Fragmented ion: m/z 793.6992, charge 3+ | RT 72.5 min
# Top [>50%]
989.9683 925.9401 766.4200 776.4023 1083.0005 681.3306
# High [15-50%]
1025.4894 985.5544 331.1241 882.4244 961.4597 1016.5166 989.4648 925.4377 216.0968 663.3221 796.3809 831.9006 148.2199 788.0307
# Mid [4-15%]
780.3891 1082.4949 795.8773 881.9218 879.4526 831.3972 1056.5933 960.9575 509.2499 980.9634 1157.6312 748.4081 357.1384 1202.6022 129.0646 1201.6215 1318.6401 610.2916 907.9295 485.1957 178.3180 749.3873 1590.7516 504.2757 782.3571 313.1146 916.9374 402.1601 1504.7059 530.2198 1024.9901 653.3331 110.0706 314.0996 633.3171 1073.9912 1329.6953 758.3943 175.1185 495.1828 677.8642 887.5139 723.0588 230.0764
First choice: TNDAGASTASWDSVHVFESLER
Assignment confidence: very strong
Other contenders: none in contention
Modified residues: none | Molecular formula: C101H151N29O38 | Calculated mass: 2378.0775 Da | Precursor mass error: -0.7 ppm | Share of listed intensity explained: 30% | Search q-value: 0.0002 | Residues the ladder does not order: T1-N2, S10-D12, S13-V14, S19-E21
Peak annotations:
y(1)	175.12
y(4)	504.28
y(5)	633.32
y(6)	780.39
y(7)	879.45
y(8)	1016.52
y(10)	1202.60
y(13)	1590.75
y(13)++	795.88
y(14)++	831.40
y(15)++	881.92
y(16)++	925.44
y(17)++	960.96
y(18)++	989.46
y(19)++	1024.99
y(20)++	1082.49
b(2)	216.10
b(3)	331.12
b(4)	402.16
b(6)	530.22
y(18)-NH3++	980.96
y(20)-NH3++	1073.99
b(3)-H2O	313.11
b(3)-NH3	314.10
precursor-NH3+++	788.03
imm(H)	110.07
y(14)++ isotope	831.90

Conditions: Organisms in this study: Yarrowia lipolytica and Rhodotorula toruloides. Sample details: strain: IFO0880; material: cells; method: label-free data-dependent acquisition, Orbitrap Fusion Lumos. Enzyme used for proteolysis: trypsin. Peptide fragmentation: HCD.